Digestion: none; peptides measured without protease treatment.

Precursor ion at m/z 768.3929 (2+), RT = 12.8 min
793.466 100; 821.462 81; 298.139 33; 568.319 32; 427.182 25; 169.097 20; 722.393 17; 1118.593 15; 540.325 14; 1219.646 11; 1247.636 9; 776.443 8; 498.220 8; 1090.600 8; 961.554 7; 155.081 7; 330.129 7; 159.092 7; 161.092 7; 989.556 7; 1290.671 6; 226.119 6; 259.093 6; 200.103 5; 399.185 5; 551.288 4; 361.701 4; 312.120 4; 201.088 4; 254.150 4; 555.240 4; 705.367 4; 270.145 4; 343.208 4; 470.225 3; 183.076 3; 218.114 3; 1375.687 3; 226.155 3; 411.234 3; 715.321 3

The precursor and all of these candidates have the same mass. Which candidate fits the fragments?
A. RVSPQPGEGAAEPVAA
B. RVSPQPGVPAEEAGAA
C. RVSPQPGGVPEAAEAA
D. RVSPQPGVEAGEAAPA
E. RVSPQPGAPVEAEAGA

The peptide is RVSPQPGVPAEEAGAA (B). Matched b and y ions per candidate: 5 for A, 12 for B, 5 for C, 6 for D and 6 for E.

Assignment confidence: 0.99
Fragment annotation: 161.092 (y2), 200.103 (y3-H2O), 218.114 (y3), 254.150 (int. PGV), 298.139 (int. PAE), 312.120 (int. AEE-H2O), 330.129 (int. AEE), 343.208 (b3), 411.234 (b8(2+)), 427.182 (int. PAEE), 498.220 (int. PAEEA), 540.325 (a5), 551.288 (b5-NH3), 555.240 (int. PAEEAG), 568.319 (b5), 705.367 (b7-NH3), 715.321 (y8), 722.393 (b7), 793.466 (a8), 821.462 (b8), 961.554 (a10), 989.556 (b10), 1090.600 (a11), 1118.593 (b11), 1219.646 (a12), 1247.636 (b12), 1375.687 (b14)